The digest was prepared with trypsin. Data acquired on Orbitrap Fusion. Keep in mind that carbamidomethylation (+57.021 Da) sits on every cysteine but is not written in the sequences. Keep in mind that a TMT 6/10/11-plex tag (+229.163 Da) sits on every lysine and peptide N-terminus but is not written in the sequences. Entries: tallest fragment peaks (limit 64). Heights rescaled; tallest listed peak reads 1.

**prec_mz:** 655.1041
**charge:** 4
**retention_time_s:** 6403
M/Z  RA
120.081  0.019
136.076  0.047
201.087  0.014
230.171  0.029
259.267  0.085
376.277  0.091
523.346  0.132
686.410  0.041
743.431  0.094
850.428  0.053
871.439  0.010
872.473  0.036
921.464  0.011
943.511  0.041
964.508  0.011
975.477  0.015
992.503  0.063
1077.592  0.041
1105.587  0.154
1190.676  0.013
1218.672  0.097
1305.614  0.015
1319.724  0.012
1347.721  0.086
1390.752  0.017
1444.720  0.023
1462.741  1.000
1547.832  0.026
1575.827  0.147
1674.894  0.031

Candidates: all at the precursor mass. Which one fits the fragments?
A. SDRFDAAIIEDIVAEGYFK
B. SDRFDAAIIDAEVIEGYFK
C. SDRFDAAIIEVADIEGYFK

A (SDRFDAAIIEDIVAEGYFK). b and y ions matched in the spectrum: 15 for A, 10 for B and 11 for C.

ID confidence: 99%
Peak labels: y1 = 376.277 | y2 = 523.346 | y3 = 686.410 | y4 = 743.431 | y5 = 872.473 | y6 = 943.511 | b5 = 850.428 | b6 = 921.464 | b7 = 992.503 | b8 = 1105.587 | b9 = 1218.672 | b10 = 1347.721 | b11 = 1462.741 | b12 = 1575.827 | b13 = 1674.894 | b7-NH3 = 975.477 | b11-H2O = 1444.720 | a7 = 964.508 | a8 = 1077.592 | a9 = 1190.676 | a10 = 1319.724 | a12 = 1547.832 | internal AE = 201.087 | F immonium = 120.081 | Y immonium = 136.076 | tag ion = 230.171